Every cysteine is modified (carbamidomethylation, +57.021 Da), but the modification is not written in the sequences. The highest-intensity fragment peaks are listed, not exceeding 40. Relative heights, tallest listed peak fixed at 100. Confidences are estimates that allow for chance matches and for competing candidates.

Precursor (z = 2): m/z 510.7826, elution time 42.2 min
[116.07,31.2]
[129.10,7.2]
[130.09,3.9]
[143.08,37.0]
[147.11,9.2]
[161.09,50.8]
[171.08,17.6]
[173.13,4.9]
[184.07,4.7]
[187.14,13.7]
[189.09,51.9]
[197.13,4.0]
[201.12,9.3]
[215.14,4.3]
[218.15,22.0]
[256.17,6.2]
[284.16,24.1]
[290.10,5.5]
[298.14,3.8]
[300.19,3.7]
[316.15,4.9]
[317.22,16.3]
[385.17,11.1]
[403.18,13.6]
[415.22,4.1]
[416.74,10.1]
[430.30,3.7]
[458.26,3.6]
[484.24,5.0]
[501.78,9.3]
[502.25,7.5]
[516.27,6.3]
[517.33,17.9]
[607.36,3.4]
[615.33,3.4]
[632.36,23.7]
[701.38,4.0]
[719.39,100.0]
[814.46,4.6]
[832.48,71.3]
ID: STLSDSLVAK 99%
Mods: none
Chemical formula: C43H77N11O17
Calculated monoisotopic mass: 1019.5499 Da
Precursor mass error: +0.7 ppm
Explained intensity: 82%
Bond coverage: 8 of 9
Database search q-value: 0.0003
Source protein: Elongation factor 2 (A0A0F7SHF5)
Precursor neutral mass: 1019.551 Da
Residues whose order the peaks leave open: S1-T2
Matched peaks: y1-H2O 129.10, y1-NH3 130.09, y1 147.11, a2 161.09, b2-H2O 171.08, int TL-CO 187.14, b2 189.09, int TL-H2O 197.13, y2-NH3 201.12, int TL 215.14, y2 218.15, b3-H2O 284.16, int SDS 290.10, int LSD-H2O 298.14, y3-NH3 300.19, int LSD 316.15, y3 317.22, int LSDS 403.18, int DSLV 415.22, y8(2+) 416.74, y4 430.30, y9-H2O(2+) 458.26, parent-H2O(2+) 501.78, y5 517.33, y6-NH3 615.33, y6 632.36, y7-H2O 701.38, y7 719.39, y8-H2O 814.46, y8 832.48

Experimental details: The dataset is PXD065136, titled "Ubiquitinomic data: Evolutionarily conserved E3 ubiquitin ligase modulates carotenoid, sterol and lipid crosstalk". Material from Phaffia rhodozyma was analysed. Sample details: strain: CBS 6938; material: cells; time: 12 h culture; extract: K-ε-GG ubiquitin remnant peptide enrichment. The sample was digested using trypsin. Fragmentation: HCD; instrument: Q Exactive HF-X.